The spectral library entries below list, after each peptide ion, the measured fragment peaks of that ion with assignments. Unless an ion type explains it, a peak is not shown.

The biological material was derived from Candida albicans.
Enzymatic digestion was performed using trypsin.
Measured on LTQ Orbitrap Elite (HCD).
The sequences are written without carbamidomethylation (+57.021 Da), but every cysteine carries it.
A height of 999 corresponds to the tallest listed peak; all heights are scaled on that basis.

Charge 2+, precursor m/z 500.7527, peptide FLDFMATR
104.054 31 imm. M
120.082 999 imm. F
158.093 36 y1-NH3
175.120 152 y1
233.166 207 a2
259.141 30 y2-NH3
261.161 52 b2
376.188 48 b3
478.248 47 y4
625.315 128 y5
740.343 241 y6
853.427 43 y7
Posterior probability: 0.99